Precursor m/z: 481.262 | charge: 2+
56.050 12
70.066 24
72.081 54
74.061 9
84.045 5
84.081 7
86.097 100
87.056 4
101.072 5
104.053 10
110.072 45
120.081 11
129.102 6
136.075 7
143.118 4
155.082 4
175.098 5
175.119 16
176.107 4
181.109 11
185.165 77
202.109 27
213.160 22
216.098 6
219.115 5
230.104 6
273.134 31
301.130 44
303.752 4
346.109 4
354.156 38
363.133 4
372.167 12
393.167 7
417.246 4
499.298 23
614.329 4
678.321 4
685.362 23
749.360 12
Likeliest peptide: LVANM(ox)IER
Certainty: near certain, 98%
Elemental formula: C40H72N12O13S
Theoretical neutral mass: 960.5063 Da
Source protein: Ribose-phosphate pyrophosphokinase (prsA, A0A3F3HGJ3)
Residues: 113-120
Protein's organism: Fructobacillus tropaeoli
Peaks accounted for:
56.050 12 unassigned
70.066 24 unassigned
72.081 54 V immonium
74.061 9 unassigned
84.045 5 E-H2O immonium
84.081 7 unassigned
86.097 100 L/I immonium
87.056 4 N immonium
101.072 5 unassigned
104.053 10 M immonium
110.072 45 unassigned
120.081 11 unassigned
129.102 6 unassigned
136.075 7 unassigned
143.118 4 unassigned
155.082 4 unassigned
175.098 5 unassigned
175.119 16 y1
176.107 4 unassigned
181.109 11 unassigned
185.165 77 a2
202.109 27 unassigned
213.160 22 b2
216.098 6 unassigned
219.115 5 unassigned
230.104 6 unassigned
273.134 31 unassigned
301.130 44 unassigned
303.752 4 unassigned
346.109 4 unassigned
354.156 38 unassigned
363.133 4 unassigned
372.167 12 unassigned
393.167 7 unassigned
417.246 4 y3
499.298 23 unassigned
614.329 4 y5-CH4SO
678.321 4 y5
685.362 23 y6-CH4SO
749.360 12 y6

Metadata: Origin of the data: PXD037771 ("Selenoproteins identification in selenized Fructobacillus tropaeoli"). Organism(s): Fructobacillus tropaeoli. Experimental condition: strain: CRL 2034; material: cell-free extract; medium: MRSf; time: 24 h growth; extract: size-exclusion chromatography selenium peak fraction, trypsin digest. Digest: trypsin. The measurements used Q Exactive HF as the mass spectrometer and HCD for fragmentation.